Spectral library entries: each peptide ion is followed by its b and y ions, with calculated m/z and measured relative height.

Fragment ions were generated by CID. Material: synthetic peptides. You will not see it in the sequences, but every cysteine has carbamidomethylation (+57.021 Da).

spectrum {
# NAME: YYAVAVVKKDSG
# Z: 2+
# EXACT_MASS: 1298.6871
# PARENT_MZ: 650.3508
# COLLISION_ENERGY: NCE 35
m/z	RelativeIntensity	Annotation
327.134	410	b(2)+
398.171	641	b(3)+
402.235	64	y(8)++
406.193	192	y(4)+
451.769	77	y(9)++
487.287	359	y(10)++
497.239	115	b(4)+
534.288	244	y(5)+
568.277	321	b(5)+
569.319	539	b(10)++
612.835	179	b(11)++
633.357	731	y(6)+
667.345	154	b(6)+
732.425	513	y(7)+
766.413	64	b(7)+
803.462	1000	y(8)+
902.531	308	y(9)+
973.568	385	y(10)+
1022.603	64	b(9)+
1137.630	26	b(10)+
}

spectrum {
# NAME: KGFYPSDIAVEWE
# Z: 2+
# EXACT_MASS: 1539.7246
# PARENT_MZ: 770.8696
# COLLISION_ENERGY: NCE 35
m/z	RelativeIntensity	Annotation
333.192	20	b(3)+
334.140	290	y(2)+
463.182	140	y(3)+
490.248	20	b(9)++
496.255	170	b(4)+
539.782	50	b(10)++
562.251	80	y(4)+
593.308	10	b(5)+
604.303	240	b(11)++
633.288	140	y(5)+
680.340	50	b(6)+
697.343	690	b(12)++
746.372	60	y(6)+
795.367	50	b(7)+
861.399	20	y(7)+
908.451	230	b(8)+
948.431	10	y(8)+
979.488	250	b(9)+
1045.484	160	y(9)+
1078.557	900	b(10)+
1207.599	1000	b(11)+
1208.547	560	y(10)+
1393.679	40	b(12)+
}

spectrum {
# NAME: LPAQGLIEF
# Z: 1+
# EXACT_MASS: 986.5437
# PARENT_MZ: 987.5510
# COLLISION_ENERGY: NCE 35
m/z	RelativeIntensity	Annotation
282.181	20	b(3)+
408.213	10	y(3)+
410.240	190	b(4)+
467.261	360	b(5)+
578.318	60	y(5)+
580.345	780	b(6)+
693.429	880	b(7)+
706.377	180	y(6)+
777.414	110	y(7)+
822.472	1000	b(8)+
874.467	210	y(8)+
}

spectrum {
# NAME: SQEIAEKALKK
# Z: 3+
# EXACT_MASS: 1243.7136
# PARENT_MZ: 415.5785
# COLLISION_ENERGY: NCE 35
m/z	RelativeIntensity	Annotation
147.113	40	y(1)+
216.098	240	b(2)+
230.168	10	y(4)++
294.216	30	y(5)++
345.140	50	b(3)+
358.737	20	y(6)++
388.292	80	y(3)+
394.255	330	y(7)++
450.797	150	y(8)++
458.225	20	b(4)+
459.329	40	y(4)+
515.319	1000	y(9)++
529.262	20	b(5)+
549.811	30	b(10)++
579.348	40	y(10)++
587.424	20	y(5)+
970.520	10	b(9)+
}

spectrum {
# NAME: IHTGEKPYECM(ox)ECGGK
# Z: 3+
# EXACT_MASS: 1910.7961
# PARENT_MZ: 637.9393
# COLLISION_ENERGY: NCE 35
m/z	RelativeIntensity	Annotation
251.150	210	b(2)+
352.198	20	b(3)+
421.186	30	y(4)+
623.730	30	y(10)++
687.778	30	y(11)++
780.810	290	y(13)++
831.334	1000	y(14)++
857.295	30	y(7)+
883.353	30	b(15)++
986.338	10	y(8)+
1246.454	30	y(10)+
}

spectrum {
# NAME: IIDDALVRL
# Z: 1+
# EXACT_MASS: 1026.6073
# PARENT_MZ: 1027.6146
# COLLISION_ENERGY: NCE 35
m/z	RelativeIntensity	Annotation
500.355	60	y(4)+
528.266	100	b(5)+
571.393	990	y(5)+
641.350	40	b(6)+
686.420	1000	y(6)+
740.419	40	b(7)+
801.446	40	y(7)+
896.520	330	b(8)+
914.531	920	y(8)+
}

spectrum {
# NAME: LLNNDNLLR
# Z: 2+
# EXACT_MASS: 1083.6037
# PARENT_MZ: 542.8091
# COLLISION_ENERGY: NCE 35
m/z	RelativeIntensity	Annotation
175.119	60	y(1)+
227.175	170	b(2)+
288.203	120	y(2)+
341.218	70	b(3)+
372.704	20	y(6)++
401.287	70	y(3)+
429.725	240	y(7)++
455.261	50	b(4)+
486.267	320	y(8)++
515.330	160	y(4)+
570.288	80	b(5)+
630.357	180	y(5)+
684.331	50	b(6)+
744.400	230	y(6)+
797.415	30	b(7)+
858.443	1000	y(7)+
910.499	30	b(8)+
971.527	40	y(8)+
}

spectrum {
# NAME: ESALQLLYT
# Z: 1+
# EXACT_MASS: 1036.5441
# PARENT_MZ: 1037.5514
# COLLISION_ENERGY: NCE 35
m/z	RelativeIntensity	Annotation
401.203	10	b(4)+
529.262	30	b(5)+
637.356	30	y(5)+
642.346	140	b(6)+
750.440	10	y(6)+
755.430	510	b(7)+
918.493	1000	b(8)+
}

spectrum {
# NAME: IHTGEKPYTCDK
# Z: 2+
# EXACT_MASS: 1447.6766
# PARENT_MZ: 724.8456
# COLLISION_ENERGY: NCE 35
m/z	RelativeIntensity	Annotation
251.150	618	b(2)+
262.140	88	y(2)+
352.198	147	b(3)+
409.219	29	b(4)+
422.170	88	y(3)+
520.740	88	y(8)++
523.218	177	y(4)+
538.262	559	b(5)+
599.774	441	y(10)++
651.793	353	b(11)++
666.357	353	b(6)+
668.304	618	y(11)++
686.281	294	y(5)+
763.410	29	b(7)+
783.334	559	y(6)+
911.429	559	y(7)+
926.473	118	b(8)+
1027.521	59	b(9)+
1097.493	500	y(9)+
1187.551	59	b(10)+
1198.541	1000	y(10)+
1302.578	88	b(11)+
}

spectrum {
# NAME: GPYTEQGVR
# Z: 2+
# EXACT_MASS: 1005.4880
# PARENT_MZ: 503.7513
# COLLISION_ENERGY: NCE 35
m/z	RelativeIntensity	Annotation
155.081	100	b(2)+
175.119	120	y(1)+
274.187	80	y(2)+
318.145	270	b(3)+
331.209	430	y(3)+
345.182	20	y(6)++
419.193	230	b(4)+
426.714	410	y(7)++
459.267	630	y(4)+
475.241	200	y(8)++
548.235	140	b(5)+
588.310	560	y(5)+
676.294	130	b(6)+
689.358	1000	y(6)+
733.315	20	b(7)+
832.384	120	b(8)+
852.421	400	y(7)+
}

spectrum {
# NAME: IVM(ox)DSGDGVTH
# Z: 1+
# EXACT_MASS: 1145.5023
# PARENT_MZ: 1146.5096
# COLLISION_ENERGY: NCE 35
m/z	RelativeIntensity	Annotation
356.193	30	y(3)+
360.195	40	b(3)+
413.214	710	y(4)+
475.222	30	b(4)+
528.241	90	y(5)+
562.254	120	b(5)+
585.263	360	y(6)+
672.295	1000	y(7)+
734.303	410	b(7)+
787.322	490	y(8)+
791.324	330	b(8)+
890.392	990	b(9)+
934.357	590	y(9)+
991.440	850	b(10)+
1033.426	160	y(10)+
}

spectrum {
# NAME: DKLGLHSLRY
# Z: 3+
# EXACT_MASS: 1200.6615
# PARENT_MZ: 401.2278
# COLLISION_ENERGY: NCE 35
m/z	RelativeIntensity	Annotation
182.081	40	y(1)+
226.137	253	y(3)++
244.129	80	b(2)+
332.692	187	b(6)++
338.182	253	y(2)+
357.213	907	b(3)+
376.208	40	b(7)++
414.235	160	b(4)+
423.235	387	y(7)++
451.266	80	y(3)+
479.777	1000	y(8)++
510.801	67	b(9)++
527.319	67	b(5)+
538.298	507	y(4)+
543.825	40	y(9)++
675.357	27	y(5)+
}

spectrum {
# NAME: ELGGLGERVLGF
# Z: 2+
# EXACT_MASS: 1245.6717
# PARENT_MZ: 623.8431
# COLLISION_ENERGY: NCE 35
m/z	RelativeIntensity	Annotation
223.108	490	y(2)+
243.134	60	b(2)+
300.155	20	b(3)+
336.192	240	y(3)+
357.177	50	b(4)+
389.216	10	y(7)++
406.717	20	b(8)++
435.260	90	y(4)+
445.758	20	y(8)++
456.251	130	b(9)++
470.261	200	b(5)+
474.269	20	y(9)++
502.780	210	y(10)++
512.793	560	b(10)++
527.282	150	b(6)+
541.304	380	b(11)++
559.322	30	y(11)++
591.361	230	y(5)+
656.325	40	b(7)+
720.404	140	y(6)+
777.425	1000	y(7)+
812.426	90	b(8)+
890.509	80	y(8)+
911.495	450	b(9)+
947.531	80	y(9)+
1004.552	300	y(10)+
1024.579	590	b(10)+
1081.600	50	b(11)+
}